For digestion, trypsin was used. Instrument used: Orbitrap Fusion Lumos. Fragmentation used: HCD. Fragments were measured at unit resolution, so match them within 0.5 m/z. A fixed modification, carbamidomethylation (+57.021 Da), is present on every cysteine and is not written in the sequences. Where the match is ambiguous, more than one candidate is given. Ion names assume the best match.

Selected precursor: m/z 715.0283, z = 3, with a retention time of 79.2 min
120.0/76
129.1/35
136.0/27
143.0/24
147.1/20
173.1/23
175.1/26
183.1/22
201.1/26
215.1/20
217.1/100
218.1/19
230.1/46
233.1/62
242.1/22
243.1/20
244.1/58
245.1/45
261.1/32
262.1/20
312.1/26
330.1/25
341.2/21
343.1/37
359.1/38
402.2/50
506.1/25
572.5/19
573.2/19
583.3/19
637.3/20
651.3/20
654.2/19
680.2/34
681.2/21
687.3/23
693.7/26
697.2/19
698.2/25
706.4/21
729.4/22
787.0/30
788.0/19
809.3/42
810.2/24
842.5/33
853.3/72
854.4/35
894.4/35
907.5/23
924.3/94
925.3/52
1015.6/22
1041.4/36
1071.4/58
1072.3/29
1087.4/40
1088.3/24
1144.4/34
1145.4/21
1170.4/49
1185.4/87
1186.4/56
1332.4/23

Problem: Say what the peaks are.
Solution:
120.0: immonium F
129.1: y1-H2O+
147.1: y1+
173.1: a2+
183.1: b2-H2O+
201.1: b2+
312.1: b3-H2O+
330.1: b3+
573.2: y10++
583.3: y5+
637.3: y11++ or y6-NH3+
654.2: y6+
693.7: y12++
729.4: y13++ or a7+
787.0: y14++
1015.6: y18++
1144.4: y10+
1145.4: y10+ M+1

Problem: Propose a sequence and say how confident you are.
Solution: LSELQDALESFQQAHDLAK, firm

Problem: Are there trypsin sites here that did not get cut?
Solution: None were missed.

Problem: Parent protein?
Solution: Outer dynein arm-docking complex subunit 4 (A0A913WRU2), residues 454 to 472.